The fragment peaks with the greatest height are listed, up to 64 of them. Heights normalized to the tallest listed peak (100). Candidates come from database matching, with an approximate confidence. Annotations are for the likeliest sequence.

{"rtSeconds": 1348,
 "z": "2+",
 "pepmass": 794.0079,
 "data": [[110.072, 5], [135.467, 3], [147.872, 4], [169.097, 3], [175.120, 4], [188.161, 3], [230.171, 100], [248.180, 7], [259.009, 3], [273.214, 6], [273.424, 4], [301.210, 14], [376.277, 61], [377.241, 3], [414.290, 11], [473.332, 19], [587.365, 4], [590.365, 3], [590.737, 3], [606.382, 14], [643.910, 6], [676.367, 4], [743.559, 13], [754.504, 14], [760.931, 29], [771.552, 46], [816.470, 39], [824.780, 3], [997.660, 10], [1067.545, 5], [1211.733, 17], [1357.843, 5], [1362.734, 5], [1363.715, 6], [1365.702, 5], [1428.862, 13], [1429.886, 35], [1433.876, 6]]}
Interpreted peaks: y1 376.277, y3 590.365, y5 816.470, y6^2 587.365, y7^2 643.910, b1 301.210, b2 414.290, b3 771.552, b5 997.660, b7 1211.733, b7^2 606.382, a1 273.214, a3 743.559, tag ion 230.171
Matches:
  (+229.16)-ALK(+229.16)PEVDK(+229.16) (prob. 95%)
Modified residues: a TMT 6/10/11-plex tag on the N-terminus, a TMT 6/10/11-plex tag on K3 and a TMT 6/10/11-plex tag on K8
Elemental formula: C64[13C]12H130N13[15N]3O19
Calculated mass: 1586.0012 Da
Precursor error: +0.0 ppm
Stretches of unproven order: P4-E5, V6-D7

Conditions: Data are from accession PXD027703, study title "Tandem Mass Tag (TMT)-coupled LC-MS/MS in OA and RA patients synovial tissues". Source organism: Homo sapiens. The sample: run type: fraction series; material: synovial tissue; mixed groups: rheumatoid arthritis pools and osteoarthritis pools; extract: high pH reversed-phase peptide fraction. The protease used was trypsin. Acquisition: HCD on Q Exactive.